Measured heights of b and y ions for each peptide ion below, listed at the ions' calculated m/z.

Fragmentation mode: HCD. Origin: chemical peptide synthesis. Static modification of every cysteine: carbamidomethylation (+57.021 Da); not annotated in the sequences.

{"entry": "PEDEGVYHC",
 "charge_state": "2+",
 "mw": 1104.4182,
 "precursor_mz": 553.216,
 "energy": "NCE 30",
 "x": [879.3301, 316.1074, 1008.3727, 227.1026, 479.1707, 440.1687, 342.1296, 635.2606, 179.0485, 464.1958, 764.3032, 471.1722, 627.2620, 790.3254, 528.1936, 927.3843, 578.2391],
 "RelativeIntensity": [999, 759, 709, 579, 490, 430, 410, 360, 330, 250, 220, 160, 160, 160, 90, 80, 70],
 "label": ["y7", "y2", "y8", "b2", "y3", "y7^2", "b3", "y5", "y1", "b8^2", "y6", "b4", "b6", "b7", "b5", "b8", "y4"]}

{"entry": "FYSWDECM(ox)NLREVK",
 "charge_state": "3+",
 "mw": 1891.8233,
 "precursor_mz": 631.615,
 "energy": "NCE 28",
 "x": [791.8531, 748.3370, 311.1390, 655.2974, 873.3847, 246.1812, 597.7839, 147.1128, 398.1711, 531.3250, 533.2626, 758.4519, 1309.5875],
 "RelativeIntensity": [999, 180, 170, 150, 150, 70, 70, 50, 50, 20, 20, 10, 10],
 "label": ["y12^2", "y11^2", "b2", "y10^2", "y13^2", "y2", "y9^2", "y1", "b3", "y4", "y8^2", "y6", "y10"]}

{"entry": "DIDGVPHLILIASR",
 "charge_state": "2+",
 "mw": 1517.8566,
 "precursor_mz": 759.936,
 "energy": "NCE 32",
 "x": [1019.6360, 510.3217, 401.1667, 785.5244, 672.4403, 461.7953, 229.1183, 559.3562, 344.1452, 922.5833, 333.1881, 446.2722, 500.2351, 588.3666, 645.8801, 175.1190, 1290.7528, 847.4308, 262.1510, 559.8558, 702.4221, 734.3468, 960.5149, 1175.7260, 1073.5990],
 "RelativeIntensity": [999, 699, 400, 230, 190, 170, 160, 130, 90, 70, 60, 60, 50, 50, 50, 40, 40, 30, 20, 20, 20, 20, 20, 20, 10],
 "label": ["y9", "y9^2", "b4", "y7", "y6", "y8^2", "b2", "y5", "b3", "y8", "y3", "y4", "b5", "y11^2", "y12^2", "y1", "y12", "b8", "y2", "y10^2", "y13^2", "b7", "b9", "y11", "b10"]}

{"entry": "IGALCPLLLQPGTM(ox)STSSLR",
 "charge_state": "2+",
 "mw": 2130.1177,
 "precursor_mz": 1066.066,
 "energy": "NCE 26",
 "x": [1052.5040, 1079.6282, 1180.5626, 838.4855, 1293.6467, 515.2646, 725.4014, 951.5696, 1616.8677, 808.9374, 888.9528, 1406.7308, 242.1499, 355.2340, 612.3174, 175.1190, 650.3468, 462.2671, 563.3148, 797.3822, 898.4299, 955.4513, 1776.8983, 288.2030, 375.2350, 945.4948, 1519.8148],
 "RelativeIntensity": [999, 350, 350, 290, 250, 210, 190, 190, 180, 170, 140, 90, 80, 60, 50, 30, 30, 20, 20, 20, 20, 20, 20, 10, 10, 10, 10],
 "label": ["y10", "b10", "y11", "b8", "y12", "b5", "b7", "b9", "y15", "y15^2", "y16^2", "y13", "b3", "b4", "b6", "y1", "y6", "y4", "y5", "y7", "y8", "y9", "y16", "y2", "y3", "y17^2", "y14"]}

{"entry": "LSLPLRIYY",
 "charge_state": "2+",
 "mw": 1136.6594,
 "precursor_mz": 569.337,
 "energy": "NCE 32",
 "x": [824.4665, 412.7369, 1024.5826, 937.5505, 201.1234, 727.4138, 182.0812, 614.3297, 680.4454, 793.5294, 956.5928, 345.1445, 469.2789],
 "RelativeIntensity": [999, 240, 150, 140, 110, 80, 60, 40, 40, 40, 30, 20, 20],
 "label": ["y6", "y6^2", "y8", "y7", "b2", "y5", "y1", "y4", "b6", "b7", "b8", "y2", "y7^2"]}

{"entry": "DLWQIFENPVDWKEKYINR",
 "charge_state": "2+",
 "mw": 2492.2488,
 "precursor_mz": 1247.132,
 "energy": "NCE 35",
 "x": [543.2562, 415.1976, 1136.6211, 656.3402, 565.3093, 693.4042, 1447.7692, 822.4468, 175.1190, 402.2459, 289.1619, 919.4652, 950.5418, 724.3882, 1251.6481, 229.1183, 803.4086, 976.0073, 781.4097, 1561.8121, 932.4512, 1040.0365, 1133.0762, 845.9310, 626.3276, 1046.4941, 1189.6183, 1350.7164, 1690.8547],
 "RelativeIntensity": [999, 868, 631, 513, 394, 381, 355, 302, 250, 237, 210, 197, 197, 184, 184, 171, 131, 131, 118, 105, 92, 92, 79, 66, 53, 39, 26, 26, 26],
 "label": ["b4", "b3", "y8", "b5", "y4", "y5", "y11", "y6", "y1", "y3", "y2", "y14^2", "y7", "y11^2", "y9", "b2", "b6", "y15^2", "y12^2", "y12", "b7", "y16^2", "y17^2", "y13^2", "y9^2", "b8", "y18^2", "y10", "y13"]}

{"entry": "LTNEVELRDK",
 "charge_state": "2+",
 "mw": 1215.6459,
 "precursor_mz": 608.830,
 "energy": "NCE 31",
 "x": [1002.5214, 759.4359, 552.2882, 660.3675, 501.7644, 888.4785, 531.3250, 215.1390, 1103.5691, 458.2245, 418.2408, 557.2930, 329.1819, 147.1128, 1070.5476, 262.1397, 444.7429, 955.5208, 380.2216, 535.7775, 686.3356],
 "RelativeIntensity": [999, 859, 789, 789, 679, 470, 410, 360, 250, 170, 160, 140, 110, 100, 90, 80, 70, 40, 30, 20, 20],
 "label": ["y8", "y6", "y9^2", "y5", "y8^2", "y7", "y4", "b2", "y9", "b4", "y3", "b5", "b3", "y1", "b9", "y2", "y7^2", "b8", "y6^2", "b9^2", "b6"]}

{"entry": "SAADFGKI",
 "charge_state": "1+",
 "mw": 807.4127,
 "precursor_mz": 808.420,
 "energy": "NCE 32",
 "x": [345.1405, 464.2867, 317.2183, 260.1969, 159.0764, 492.2089, 650.3508, 579.3137, 549.2303, 230.1135, 677.3253],
 "RelativeIntensity": [999, 819, 759, 639, 490, 310, 290, 280, 270, 240, 160],
 "label": ["b4", "y4", "y3", "y2", "b2", "b5", "y6", "y5", "b6", "b3", "b7"]}

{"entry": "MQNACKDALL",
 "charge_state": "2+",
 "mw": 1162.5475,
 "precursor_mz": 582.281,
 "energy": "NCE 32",
 "x": [260.1064, 919.3760, 132.1019, 904.4557, 245.1860, 424.6731, 848.3389, 374.1493, 445.1864, 719.3756, 460.1917, 559.3450, 790.4128, 1032.4601, 605.2170, 733.3120, 516.7607],
 "RelativeIntensity": [999, 929, 490, 490, 300, 300, 270, 260, 240, 210, 200, 190, 190, 160, 140, 60, 30],
 "label": ["b2", "b8", "y1", "y8", "y2", "b7^2", "b7", "b3", "b4", "y6", "b8^2", "y5", "y7", "b9", "b5", "b6", "y9^2"]}

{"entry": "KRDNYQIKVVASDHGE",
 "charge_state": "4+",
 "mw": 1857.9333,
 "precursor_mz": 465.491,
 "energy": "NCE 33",
 "x": [615.2369, 544.1998, 342.1408, 714.3053, 573.3250, 148.0604, 523.7907, 918.4792, 805.3951, 403.2012, 457.1678, 459.7432, 813.3737, 205.0819, 382.5524, 514.2732, 339.1719, 400.2303, 471.2380, 677.3365, 200.6188, 468.2649, 622.8591, 415.5752, 506.6072, 527.7800, 759.4072, 941.4687, 257.6403, 272.6035, 285.2033, 357.6563, 658.3777, 1046.5741],
 "RelativeIntensity": [999, 590, 445, 421, 349, 325, 301, 241, 205, 169, 169, 169, 144, 120, 120, 120, 96, 96, 72, 72, 60, 60, 60, 48, 48, 36, 36, 36, 24, 24, 24, 24, 24, 24],
 "label": ["y6", "y5", "y3", "y7", "b9^2", "y1", "b8^2", "b7", "b6", "b6^2", "y4", "b7^2", "y8", "y2", "b9^3", "b4", "b5^2", "b3", "y9^2", "b5", "b3^2", "b12^3", "b10^2", "b10^3", "b13^3", "y10^2", "b13^2", "y9", "b4^2", "y5^2", "b2", "y7^2", "b11^2", "b8"]}

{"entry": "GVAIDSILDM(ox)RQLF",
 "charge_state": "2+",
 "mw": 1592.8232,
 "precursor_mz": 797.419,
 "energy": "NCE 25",
 "x": [228.1343, 938.4764, 658.3373, 1253.6195, 825.3923, 714.8794, 341.2183, 710.3654, 1138.5925, 656.3614, 456.2453, 543.2773, 157.0972, 279.1703, 563.3300, 1051.5604, 683.8554, 769.4454, 1315.6675, 1366.7035, 166.0863, 594.3081, 719.3740, 884.4724, 1187.6089, 1437.7406, 407.2289, 1031.5078, 627.3134, 569.7999],
 "RelativeIntensity": [999, 719, 619, 549, 529, 450, 310, 290, 280, 270, 220, 210, 200, 170, 150, 150, 130, 110, 100, 80, 70, 70, 70, 50, 50, 50, 40, 40, 20, 10],
 "label": ["b3", "y7", "b12^2", "y10", "y6", "b13^2", "b4", "y5", "y9", "b7", "b5", "b6", "b2", "y2", "y4", "y8", "y11^2", "b8", "b12", "y11", "y1", "b11^2", "y12^2", "b9", "b11", "y12", "y3", "b10", "y10^2", "y9^2"]}

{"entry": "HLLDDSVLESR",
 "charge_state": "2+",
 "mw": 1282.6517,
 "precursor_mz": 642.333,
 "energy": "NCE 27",
 "x": [1033.5160, 251.1503, 920.4319, 1146.6001, 690.3781, 805.4050, 364.2343, 479.2613, 594.2882, 262.1510, 504.2776, 780.3887, 893.4727, 1022.5153, 175.1190, 391.1936, 573.8037, 603.3461, 681.3203],
 "RelativeIntensity": [999, 899, 240, 240, 140, 130, 90, 70, 70, 50, 30, 30, 30, 30, 20, 20, 20, 20, 20],
 "label": ["y9", "b2", "y8", "y10", "y6", "y7", "b3", "b4", "b5", "y2", "y4", "b7", "b8", "b9", "y1", "y3", "y10^2", "y5", "b6"]}

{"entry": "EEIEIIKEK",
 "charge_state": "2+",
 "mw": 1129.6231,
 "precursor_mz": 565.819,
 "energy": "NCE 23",
 "x": [759.4611, 259.0925, 872.5452, 517.3344, 436.7762, 630.4185, 404.2504, 501.2191, 501.2975, 372.1765, 614.3032, 276.1554, 984.5248, 147.1128],
 "RelativeIntensity": [999, 879, 779, 619, 589, 529, 410, 310, 300, 260, 240, 150, 140, 130],
 "label": ["y6", "b2", "y7", "y4", "y7^2", "y5", "y3", "b4", "y8^2", "b3", "b5", "y2", "b8", "y1"]}

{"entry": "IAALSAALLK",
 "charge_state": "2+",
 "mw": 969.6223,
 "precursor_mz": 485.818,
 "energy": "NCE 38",
 "x": [185.1284, 602.3872, 786.5084, 256.1656, 857.5455, 260.1969, 715.4713, 373.2809, 444.3181, 527.3188, 147.1128, 456.2816, 515.3552, 598.3559, 711.4399],
 "RelativeIntensity": [999, 460, 430, 420, 320, 240, 200, 190, 180, 180, 160, 140, 130, 90, 20],
 "label": ["b2", "y6", "y8", "b3", "y9", "y2", "y7", "y3", "y4", "b6", "y1", "b5", "y5", "b7", "b8"]}